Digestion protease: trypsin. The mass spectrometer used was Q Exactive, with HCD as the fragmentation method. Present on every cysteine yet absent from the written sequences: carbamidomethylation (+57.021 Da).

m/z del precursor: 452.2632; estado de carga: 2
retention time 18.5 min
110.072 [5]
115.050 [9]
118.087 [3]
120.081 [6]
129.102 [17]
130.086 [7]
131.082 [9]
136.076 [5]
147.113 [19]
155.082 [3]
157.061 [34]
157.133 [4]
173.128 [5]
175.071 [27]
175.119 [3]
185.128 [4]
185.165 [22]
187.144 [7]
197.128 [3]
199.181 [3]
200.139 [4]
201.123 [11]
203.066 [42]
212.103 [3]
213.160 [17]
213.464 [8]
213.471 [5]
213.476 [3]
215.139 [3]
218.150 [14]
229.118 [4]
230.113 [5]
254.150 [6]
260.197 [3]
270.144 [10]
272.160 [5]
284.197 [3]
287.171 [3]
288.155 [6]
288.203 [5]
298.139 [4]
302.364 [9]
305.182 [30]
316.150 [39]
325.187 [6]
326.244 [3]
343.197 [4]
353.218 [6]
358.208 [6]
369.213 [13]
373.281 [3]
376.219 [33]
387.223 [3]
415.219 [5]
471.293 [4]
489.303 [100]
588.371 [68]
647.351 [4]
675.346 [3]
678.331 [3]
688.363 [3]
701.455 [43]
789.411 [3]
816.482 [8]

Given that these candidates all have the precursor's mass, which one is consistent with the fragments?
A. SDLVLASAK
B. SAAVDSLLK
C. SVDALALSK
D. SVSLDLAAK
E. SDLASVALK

A; SDLVLASAK. Count of matched b and y ions: 11 for A, 5 for B, 2 for C, 4 for D and 7 for E.

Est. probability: 99%
Assignments: 489.303 [y5] | 588.371 [y6] | 701.455 [y7] | 203.066 [b2] | 316.150 [b3] | 376.219 [y4] | 305.182 [y3] | 175.071 [a2] | 185.165 [internal-LV-CO] | 147.113 [y1] | 213.160 [internal-LV] | 129.102 [y1-H2O] | 218.150 [y2] | 201.123 [y2-NH3] | 816.482 [y8] | 130.086 [y1-NH3] | 358.208 [y4-H2O] | 254.150 [internal-LAS-H2O] | 288.155 [a3] | 272.160 [internal-LAS] | 230.113 [internal-ASA] | 415.219 [b4] | 185.128 [internal-LA] | 200.139 [y2-H2O] | 298.139 [b3-H2O] | 229.118 [internal-DL] | 157.133 [internal-LA-CO] | 343.197 [internal-LASA] | 471.293 [y5-H2O] | 284.197 [internal-VLA] | 387.223 [a4] | 287.171 [y3-H2O] | 212.103 [internal-ASA-H2O] | 326.244 [internal-LVL]